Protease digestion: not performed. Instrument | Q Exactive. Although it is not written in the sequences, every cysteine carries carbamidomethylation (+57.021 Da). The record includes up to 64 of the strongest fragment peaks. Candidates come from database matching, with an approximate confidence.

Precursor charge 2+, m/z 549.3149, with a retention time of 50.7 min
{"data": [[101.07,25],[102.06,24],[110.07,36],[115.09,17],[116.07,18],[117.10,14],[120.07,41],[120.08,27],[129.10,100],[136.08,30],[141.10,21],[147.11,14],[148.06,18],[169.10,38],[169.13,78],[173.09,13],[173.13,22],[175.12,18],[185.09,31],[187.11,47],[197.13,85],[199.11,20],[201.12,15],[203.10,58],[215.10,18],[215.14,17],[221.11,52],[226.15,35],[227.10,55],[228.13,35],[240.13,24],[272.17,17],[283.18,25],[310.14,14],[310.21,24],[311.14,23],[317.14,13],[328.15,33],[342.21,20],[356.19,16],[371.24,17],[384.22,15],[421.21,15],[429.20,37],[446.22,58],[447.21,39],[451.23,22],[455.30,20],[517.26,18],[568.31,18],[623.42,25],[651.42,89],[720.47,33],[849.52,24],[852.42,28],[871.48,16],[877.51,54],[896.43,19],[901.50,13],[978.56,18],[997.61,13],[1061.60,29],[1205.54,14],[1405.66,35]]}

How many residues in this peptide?
11 residues.

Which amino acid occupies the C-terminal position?
T (threonine).

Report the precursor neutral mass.
1096.615 Da, which is the difference m/z − 1.00728 multiplied by 2.

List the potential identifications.
PVIKGGVPETT, probability 0.99

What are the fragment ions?
102.06 -> y1-H2O, 120.07 -> y1, 169.13 -> a2, 197.13 -> b2, 203.10 -> y2-H2O, 221.11 -> y2, 310.14 -> internal-PET-H2O, 310.21 -> b3, 328.15 -> internal-PET, 342.21 -> internal-KGGV, 429.20 -> y4-H2O, 447.21 -> y4, 623.42 -> a7, 651.42 -> b7, 877.51 -> b9, 901.50 -> y9, 978.56 -> b10

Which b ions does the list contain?
b2, b3, b7, b9 and b10.

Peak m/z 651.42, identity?
The signal at m/z 651.42 corresponds to b7, namely the first 7 residues (PVIKGGV), charge 1+.

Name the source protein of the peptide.
Aldehyde dehydrogenase, dimeric NADP-preferring (Aldh3a1, P47739), residues 164 to 174.